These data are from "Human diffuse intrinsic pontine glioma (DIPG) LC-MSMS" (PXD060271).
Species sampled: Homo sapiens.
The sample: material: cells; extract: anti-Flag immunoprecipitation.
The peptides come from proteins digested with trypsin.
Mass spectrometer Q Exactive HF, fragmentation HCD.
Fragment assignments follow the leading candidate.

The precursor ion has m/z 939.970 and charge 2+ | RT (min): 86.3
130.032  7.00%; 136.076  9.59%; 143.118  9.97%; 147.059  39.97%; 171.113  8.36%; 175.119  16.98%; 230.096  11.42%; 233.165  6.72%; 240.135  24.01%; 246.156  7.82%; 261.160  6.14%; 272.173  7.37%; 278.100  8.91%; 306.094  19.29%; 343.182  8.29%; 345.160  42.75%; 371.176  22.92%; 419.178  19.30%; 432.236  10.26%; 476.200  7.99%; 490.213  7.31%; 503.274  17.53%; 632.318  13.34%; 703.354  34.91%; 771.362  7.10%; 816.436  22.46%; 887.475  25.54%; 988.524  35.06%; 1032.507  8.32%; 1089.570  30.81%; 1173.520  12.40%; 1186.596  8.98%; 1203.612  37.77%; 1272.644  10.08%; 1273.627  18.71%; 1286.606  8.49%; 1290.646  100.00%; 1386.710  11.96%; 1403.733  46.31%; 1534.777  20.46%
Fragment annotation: 1290.65 is y12, 1403.73 is y13, 345.16 is b3, 1203.61 is y11, 988.52 is y9, 703.35 is y6, 1089.57 is y10, 887.48 is y8, 816.44 is y7, 1534.78 is y14, 419.18 is int(C[+71.0371]ML), 306.09 is int(C[+71.0371]M), 1273.63 is y12-NH3, 503.27 is y4, 175.12 is y1, 632.32 is y5, 1386.71 is y13-NH3, 432.24 is y3, 1272.64 is y12-H2O, 143.12 is a2, 1186.60 is y11-NH3, 278.10 is int(C[+71.0371]M-CO), 171.11 is b2, 476.20 is b4, 246.16 is y2
Possible peptides:
  AVC[+71.0371]MLSNTTAIAEAWAR (90%)
Modified residues: propionamide on C3
Elemental formula: C80H131N23O25S2
Calculated monoisotopic mass: 1877.9128 Da
Explained intensity: 76%
Residues whose order the peaks leave open: A1-V2